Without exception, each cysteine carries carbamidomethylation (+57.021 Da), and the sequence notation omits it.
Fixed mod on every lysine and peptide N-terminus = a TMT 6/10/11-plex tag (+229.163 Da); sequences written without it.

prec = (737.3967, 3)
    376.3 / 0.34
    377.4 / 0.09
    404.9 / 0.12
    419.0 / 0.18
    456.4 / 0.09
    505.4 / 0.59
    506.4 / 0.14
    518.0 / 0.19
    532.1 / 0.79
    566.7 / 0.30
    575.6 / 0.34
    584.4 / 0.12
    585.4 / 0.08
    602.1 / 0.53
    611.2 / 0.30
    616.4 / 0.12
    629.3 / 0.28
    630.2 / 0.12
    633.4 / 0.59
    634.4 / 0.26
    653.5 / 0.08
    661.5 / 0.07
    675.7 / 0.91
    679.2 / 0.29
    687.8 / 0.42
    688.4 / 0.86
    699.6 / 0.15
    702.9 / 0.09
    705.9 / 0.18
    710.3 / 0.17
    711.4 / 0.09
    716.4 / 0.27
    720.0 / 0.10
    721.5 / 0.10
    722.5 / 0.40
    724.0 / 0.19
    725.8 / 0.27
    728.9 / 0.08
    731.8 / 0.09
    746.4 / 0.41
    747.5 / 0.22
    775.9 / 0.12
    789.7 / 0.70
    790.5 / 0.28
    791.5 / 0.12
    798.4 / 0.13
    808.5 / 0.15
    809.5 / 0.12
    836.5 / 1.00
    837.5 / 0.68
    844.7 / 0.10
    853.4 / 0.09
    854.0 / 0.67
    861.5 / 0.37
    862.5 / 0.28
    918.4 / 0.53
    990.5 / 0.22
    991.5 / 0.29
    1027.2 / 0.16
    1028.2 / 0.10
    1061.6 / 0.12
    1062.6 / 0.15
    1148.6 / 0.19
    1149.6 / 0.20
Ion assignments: 836.5 = b5+, 675.7 = b10++, 532.1 = b7++, 789.7 = b12++, 837.5 = b5+ M+1, 505.4 = y2+, 633.4 = y3+, 918.4 = b14++, 687.8 = y10++, 746.4 = y4+, 861.5 = y5+, 376.3 = y1+, 575.6 = b8++, 611.2 = b9++, 634.4 = y3+ M+1, 747.5 = y4+ M+1, 990.5 = y6+, 1149.6 = b8+, 724.0 = b11-H2O++, 1148.6 = y8+, 419.0 = b5++, 808.5 = a5+, 1062.6 = b7+, 699.6 = b4+, 506.4 = y2+ M+1, 616.4 = y3-NH3+, 584.4 = b3+, 1061.6 = y7+, 853.4 = b13++, 377.4 = y1+ M+1, 456.4 = b2+
Best match: LIQS(+27.99)HPESAEDLQEK
Posterior probability: 0.85
Not ruled out: anything else (0.15)
Modifications: formylation on S4
Precursor mass error: +2.3 ppm
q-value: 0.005
From protein: Spectrin alpha chain, non-erythrocytic 1 (SPTAN1, Q13813)
Residues the ladder does not order: L1-I2, P6-E7

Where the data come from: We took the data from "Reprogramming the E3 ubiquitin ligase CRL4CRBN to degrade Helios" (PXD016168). Organism of origin: Homo sapiens. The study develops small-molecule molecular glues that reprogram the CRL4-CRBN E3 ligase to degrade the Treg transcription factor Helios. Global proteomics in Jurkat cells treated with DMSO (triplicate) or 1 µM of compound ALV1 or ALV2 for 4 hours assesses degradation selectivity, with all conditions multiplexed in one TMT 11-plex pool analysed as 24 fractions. Conditions of this sample: run type: fraction series; strain: Jurkat; material: cells; health: T-cell acute lymphoblastic leukemia cell line; time: 4 hours; tmt channels: vehicle (DMSO) x3, ALV1 1 µM, ALV2 1 µM; fraction: 3. Proteins were proteolysed with trypsin. The instrument in this experiment was Orbitrap Fusion Lumos; ions were fragmented by CID. Fragment m/z values are accurate only to about 0.5.